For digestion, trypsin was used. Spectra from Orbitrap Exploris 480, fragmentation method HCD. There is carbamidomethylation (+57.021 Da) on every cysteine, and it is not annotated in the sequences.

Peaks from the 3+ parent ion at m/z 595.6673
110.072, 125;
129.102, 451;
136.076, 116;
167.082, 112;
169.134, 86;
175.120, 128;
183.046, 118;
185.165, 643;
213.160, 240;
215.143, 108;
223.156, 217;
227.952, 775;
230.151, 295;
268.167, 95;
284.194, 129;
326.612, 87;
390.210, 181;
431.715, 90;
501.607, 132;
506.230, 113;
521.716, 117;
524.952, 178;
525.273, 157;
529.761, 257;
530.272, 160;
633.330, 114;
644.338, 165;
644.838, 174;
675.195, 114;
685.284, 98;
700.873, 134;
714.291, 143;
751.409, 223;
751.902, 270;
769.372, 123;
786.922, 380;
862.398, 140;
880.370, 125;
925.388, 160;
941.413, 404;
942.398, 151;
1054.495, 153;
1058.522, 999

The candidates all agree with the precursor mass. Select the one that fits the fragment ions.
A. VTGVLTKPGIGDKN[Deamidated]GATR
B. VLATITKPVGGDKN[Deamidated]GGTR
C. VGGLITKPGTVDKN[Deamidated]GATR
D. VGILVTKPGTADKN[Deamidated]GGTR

Answer: B
How many b and y ions match? 1 for A, 12 for B, 1 for C and 3 for D.

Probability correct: 98%
Fragment annotation: 175.120 [y1+] | 390.210 [y4+] | 633.330 [y6+] | 862.398 [y9+] | 1058.522 [y11+] | 529.761 [y11++] | 644.338 [y13++] | 700.873 [y14++] | 751.409 [y15++] | 786.922 [y16++] | 524.952 [y16+++] | 213.160 [b2+] | 284.194 [b3+] | 185.165 [a2+] | 230.151 [TK internal] | 644.838 [y13++ isotope]